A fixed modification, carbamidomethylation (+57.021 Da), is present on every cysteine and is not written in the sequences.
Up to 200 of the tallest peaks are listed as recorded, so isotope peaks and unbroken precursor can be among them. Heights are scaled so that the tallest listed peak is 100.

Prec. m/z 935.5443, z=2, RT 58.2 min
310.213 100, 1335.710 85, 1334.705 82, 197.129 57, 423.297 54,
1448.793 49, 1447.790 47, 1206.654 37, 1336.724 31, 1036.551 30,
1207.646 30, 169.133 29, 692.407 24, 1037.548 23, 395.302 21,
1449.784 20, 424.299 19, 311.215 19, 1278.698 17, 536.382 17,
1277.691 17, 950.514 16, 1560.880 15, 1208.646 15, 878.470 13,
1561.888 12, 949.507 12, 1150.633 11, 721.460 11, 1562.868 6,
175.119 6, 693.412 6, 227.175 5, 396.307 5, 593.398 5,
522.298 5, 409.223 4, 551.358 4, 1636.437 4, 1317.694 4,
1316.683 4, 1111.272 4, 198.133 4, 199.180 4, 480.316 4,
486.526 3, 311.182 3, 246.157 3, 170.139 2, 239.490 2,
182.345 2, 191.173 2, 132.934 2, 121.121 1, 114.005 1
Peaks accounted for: a2 = 169.13 | a2 M+1 = 170.14 | y1 = 175.12 | b2 = 197.13 | b2 M+1 = 198.13 | int LI-CO = 199.18 | int LI = 227.18 | y2 = 246.16 | b3 = 310.21 | b3 M+1 = 311.22 | a4 = 395.30 | a4 M+1 = 396.31 | y3 = 409.22 | b4 = 423.30 | b4 M+1 = 424.30 | y4 = 522.30 | b5 = 536.38 | b6 = 593.40 | y6 = 692.41 | y6 M+1 = 693.41 | b8 = 721.46 | y8 = 878.47 | y9 = 949.51 | y10 = 1036.55 | y10 M+1 = 1037.55 | y12 = 1206.65 | y13 = 1277.69 | y13 M+1 = 1278.70 | y14-H2O = 1316.68 | y14-NH3 = 1317.69 | y14 = 1334.71 | y14 M+1 = 1335.71 | y14 M+2 = 1336.72 | y15 = 1447.79 | y15 M+1 = 1448.79 | y15 M+2 = 1449.78 | y16 = 1560.88 | y16 M+1 = 1561.89
Sequence: PVLIIGAGLSAADAVLYAR
Estimated confidence: high, 99%
Lower-ranked matches: nothing close
Calculated mass: 1869.0724 Da
Protein: Oxidative stress-induced growth inhibitor 1 (OSGIN1, Q9UJX0)
Taxon: Homo sapiens
Neutral mass: 1869.074 Da

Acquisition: Derived from Homo sapiens. Precursors were fragmented using HCD.